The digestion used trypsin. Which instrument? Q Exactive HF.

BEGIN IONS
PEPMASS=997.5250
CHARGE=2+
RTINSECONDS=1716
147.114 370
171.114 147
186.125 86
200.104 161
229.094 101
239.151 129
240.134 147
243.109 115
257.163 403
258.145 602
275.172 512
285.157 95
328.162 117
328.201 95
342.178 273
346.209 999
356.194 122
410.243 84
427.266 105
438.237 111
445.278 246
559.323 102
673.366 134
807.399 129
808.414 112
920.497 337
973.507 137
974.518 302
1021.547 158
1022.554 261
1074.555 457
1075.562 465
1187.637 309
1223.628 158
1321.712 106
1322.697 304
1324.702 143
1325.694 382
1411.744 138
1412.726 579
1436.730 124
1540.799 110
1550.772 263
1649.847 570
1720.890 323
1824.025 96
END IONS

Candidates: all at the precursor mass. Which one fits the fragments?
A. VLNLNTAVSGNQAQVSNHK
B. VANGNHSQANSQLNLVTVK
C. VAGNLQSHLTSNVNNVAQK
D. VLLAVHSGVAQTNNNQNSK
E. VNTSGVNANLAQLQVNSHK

Option C: VAGNLQSHLTSNVNNVAQK. Looking at matched b and y ions, we get 1 for A, 4 for B, 15 for C, 1 for D and 2 for E.

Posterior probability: 99%
Annotated peaks: y1 147.11, b2 171.11, int(AQ) 200.10, int(NN) 229.09, int(AGN) 243.11, y2-H2O 257.16, y2-NH3 258.15, y2 275.17, int(GNL) 285.16, int(NVN) 328.16, y3-H2O 328.20, b4 342.18, y3 346.21, int(NLQ) 356.19, y4-H2O 427.27, b5-NH3 438.24, y4 445.28, y5 559.32, y6 673.37, b9 920.50, y9 973.51, b10 1021.55, y10 1074.56, y10 isotope 1075.56, y11 1187.64, y12 1324.70, y13 1411.74